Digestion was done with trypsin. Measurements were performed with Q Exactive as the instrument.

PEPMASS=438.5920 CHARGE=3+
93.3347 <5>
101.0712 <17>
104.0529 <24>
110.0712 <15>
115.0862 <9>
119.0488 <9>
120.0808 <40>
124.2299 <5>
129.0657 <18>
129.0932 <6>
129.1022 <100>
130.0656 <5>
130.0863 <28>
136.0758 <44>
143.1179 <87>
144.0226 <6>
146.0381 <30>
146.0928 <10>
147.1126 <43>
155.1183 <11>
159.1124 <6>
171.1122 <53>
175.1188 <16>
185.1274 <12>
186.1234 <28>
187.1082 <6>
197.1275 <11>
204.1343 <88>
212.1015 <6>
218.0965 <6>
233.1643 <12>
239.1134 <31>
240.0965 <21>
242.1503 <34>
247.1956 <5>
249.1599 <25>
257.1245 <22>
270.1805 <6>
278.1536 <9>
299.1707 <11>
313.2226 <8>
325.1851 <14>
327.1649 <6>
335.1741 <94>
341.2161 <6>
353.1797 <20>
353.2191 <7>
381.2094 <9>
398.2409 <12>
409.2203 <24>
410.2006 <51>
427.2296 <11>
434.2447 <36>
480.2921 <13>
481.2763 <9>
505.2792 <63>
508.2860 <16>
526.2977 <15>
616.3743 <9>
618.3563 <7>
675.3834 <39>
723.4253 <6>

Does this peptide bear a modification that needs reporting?
Modifications to report: none.

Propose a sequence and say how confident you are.
QQIGVIGLAVMGK
ID confidence: high
Runners-up: none close

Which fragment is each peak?
m/z 147.11: y(1)
m/z 204.13: y(2)
m/z 335.17: y(3)
m/z 434.24: y(4)
m/z 505.28: y(5)
m/z 675.38: y(7)
m/z 353.22: y(11)^3
m/z 257.12: b(2)
m/z 427.23: b(4)
m/z 526.30: b(5)
m/z 129.10: y(1)-18
m/z 130.09: y(1)-17
m/z 186.12: y(2)-18
m/z 187.11: y(2)-17
m/z 239.11: b(2)-18
m/z 240.10: b(2)-17
m/z 353.18: b(3)-17
m/z 409.22: b(4)-18
m/z 410.20: b(4)-17
m/z 508.29: b(5)-18
m/z 101.07: a(1)
m/z 143.12: internal-IG-28
m/z 171.11: internal-IG
m/z 185.13: internal-LA
m/z 242.15: internal-QI
m/z 270.18: internal-IGV
m/z 299.17: internal-QIG
m/z 341.22: internal-GLAV
m/z 398.24: internal-QIGV
m/z 104.05: M immonium